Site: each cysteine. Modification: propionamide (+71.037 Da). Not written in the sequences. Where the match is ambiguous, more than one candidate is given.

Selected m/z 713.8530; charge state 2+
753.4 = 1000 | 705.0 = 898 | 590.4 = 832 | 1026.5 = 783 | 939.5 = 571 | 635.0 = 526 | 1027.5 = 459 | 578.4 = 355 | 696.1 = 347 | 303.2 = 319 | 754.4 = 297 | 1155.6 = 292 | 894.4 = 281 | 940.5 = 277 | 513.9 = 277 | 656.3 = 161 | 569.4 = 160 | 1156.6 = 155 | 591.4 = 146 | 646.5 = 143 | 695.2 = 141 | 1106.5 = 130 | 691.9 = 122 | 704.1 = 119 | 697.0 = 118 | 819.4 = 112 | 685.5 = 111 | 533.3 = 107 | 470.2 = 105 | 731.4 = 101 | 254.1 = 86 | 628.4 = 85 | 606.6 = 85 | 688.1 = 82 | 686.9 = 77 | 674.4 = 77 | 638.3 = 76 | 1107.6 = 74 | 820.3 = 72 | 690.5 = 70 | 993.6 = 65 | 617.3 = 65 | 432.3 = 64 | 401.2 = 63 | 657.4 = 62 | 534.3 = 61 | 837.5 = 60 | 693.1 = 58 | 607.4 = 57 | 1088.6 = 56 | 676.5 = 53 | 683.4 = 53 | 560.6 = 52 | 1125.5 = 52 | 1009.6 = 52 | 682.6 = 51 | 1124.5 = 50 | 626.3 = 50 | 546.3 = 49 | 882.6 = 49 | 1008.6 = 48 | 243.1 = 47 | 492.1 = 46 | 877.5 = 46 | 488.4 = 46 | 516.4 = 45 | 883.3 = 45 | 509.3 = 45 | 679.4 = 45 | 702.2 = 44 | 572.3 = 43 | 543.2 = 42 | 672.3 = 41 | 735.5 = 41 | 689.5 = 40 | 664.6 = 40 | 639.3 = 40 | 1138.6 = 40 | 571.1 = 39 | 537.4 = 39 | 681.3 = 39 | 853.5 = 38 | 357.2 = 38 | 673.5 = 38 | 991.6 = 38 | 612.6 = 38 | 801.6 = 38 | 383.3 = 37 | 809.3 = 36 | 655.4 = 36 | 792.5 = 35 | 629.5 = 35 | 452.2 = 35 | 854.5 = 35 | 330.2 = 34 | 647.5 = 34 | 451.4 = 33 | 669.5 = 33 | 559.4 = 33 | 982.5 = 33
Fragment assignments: y2 +KR (303.2); y3 +E (432.3); y4 +T (533.3); y5 +G (590.4); y6 +Y (753.4); y7 +W (939.5); y8 +S (1026.5); y8++ (513.9); y9 +E (1155.6); y9++ (578.4); y10++ +I (635.0); y11++ +T (685.5); b4 (401.2); b5 +S (488.4); b6 +W (674.4); b7 +Y (837.5); b8 +G (894.4); b10 +TE (1124.5); y4-NH3 (516.4); y5-H2O (572.3); y6-H2O (735.5); y8-H2O (1008.6); y9-H2O++ (569.4); b3-H2O (254.1); b4-H2O (383.3); b5-H2O (470.2); b6-H2O (656.3); b7-H2O (819.4); b10-H2O (1106.5); p-H2O++ (705.0); y5 isotope (591.4); b6-H2O isotope (657.4); y6 isotope (754.4); b7-H2O isotope (820.3); y7 isotope (940.5); y8 isotope (1027.5); b10-H2O isotope (1107.6); y9 isotope (1156.6)
Rank 1: GTIESWYGTEKR
Confidence: 0.99
Not ruled out: -
Chemical formula: C63H95N17O21 | Monoisotopic mass: 1425.6888 Da | Mass error: +1.8 ppm | Bond coverage: 10 of 11 | Observed mass: 1425.691 Da | Order not fixed by the main ion series: K11-R12

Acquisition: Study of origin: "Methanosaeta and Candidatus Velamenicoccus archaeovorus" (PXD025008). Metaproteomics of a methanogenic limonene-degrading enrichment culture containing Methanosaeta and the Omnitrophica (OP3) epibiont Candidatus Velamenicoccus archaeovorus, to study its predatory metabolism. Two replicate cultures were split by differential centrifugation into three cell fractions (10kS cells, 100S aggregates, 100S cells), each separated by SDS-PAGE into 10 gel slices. The sample was digested using trypsin. MS instrument: LTQ Orbitrap Velos | fragmentation: CID. Fragment tolerance: 0.5 m/z.